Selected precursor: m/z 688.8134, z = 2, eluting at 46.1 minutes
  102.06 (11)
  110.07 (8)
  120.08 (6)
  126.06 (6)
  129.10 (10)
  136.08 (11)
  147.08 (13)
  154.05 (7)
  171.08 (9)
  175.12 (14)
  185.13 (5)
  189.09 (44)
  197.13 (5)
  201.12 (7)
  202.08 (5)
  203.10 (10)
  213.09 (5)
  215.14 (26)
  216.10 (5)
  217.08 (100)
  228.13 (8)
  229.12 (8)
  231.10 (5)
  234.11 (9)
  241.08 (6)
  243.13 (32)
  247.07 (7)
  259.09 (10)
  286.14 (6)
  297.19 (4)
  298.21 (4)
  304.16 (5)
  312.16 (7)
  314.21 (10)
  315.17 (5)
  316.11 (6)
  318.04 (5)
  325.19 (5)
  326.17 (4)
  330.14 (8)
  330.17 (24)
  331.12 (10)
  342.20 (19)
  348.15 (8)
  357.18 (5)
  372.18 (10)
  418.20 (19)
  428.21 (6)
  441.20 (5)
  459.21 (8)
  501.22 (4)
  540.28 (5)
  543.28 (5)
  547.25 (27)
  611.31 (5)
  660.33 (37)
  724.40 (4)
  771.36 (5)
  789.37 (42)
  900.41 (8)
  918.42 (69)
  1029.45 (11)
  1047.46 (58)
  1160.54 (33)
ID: SELEEELENER
Match probability: 0.99
Lower-ranked matches: -
Calculated monoisotopic mass: 1375.6103 Da
Cleavages seen: 9 of 10
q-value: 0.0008
Protein match: Myosin-4 (unc-54, P02566)
Residues: 1125-1135
Species: Caenorhabditis elegans
Order taken from the database: S1-E2
Ion assignments: 217.08 -> b2 | 918.42 -> y7 | 1047.46 -> y8 | 189.09 -> a2 | 789.37 -> y6 | 660.33 -> y5 | 1160.54 -> y9 | 243.13 -> int EL | 547.25 -> y4 | 215.14 -> int EL-CO | 330.17 -> b3 | 418.20 -> y3 | 175.12 -> y1 | 1029.45 -> y8-H2O | 102.06 -> immonium E | 259.09 -> int EE | 372.18 -> int ELE | 900.41 -> y7-H2O | 459.21 -> b4 | 312.16 -> b3-H2O | 241.08 -> int EE-H2O | 771.36 -> y6-H2O | 304.16 -> y2 | 231.10 -> int EE-CO | 357.18 -> int LEN | 441.20 -> b4-H2O | 501.22 -> int ELEE

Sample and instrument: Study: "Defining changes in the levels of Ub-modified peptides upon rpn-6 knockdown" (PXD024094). Organism of origin: Caenorhabditis elegans. Recorded for this sample: material: whole worms; genotype: wild type; time: day 5 of adulthood; extract: diGly (K-ε-GG) peptide enrichment; treatment: vector RNAi (control). Proteins were cut into peptides with trypsin. Measured on Q Exactive HF (HCD).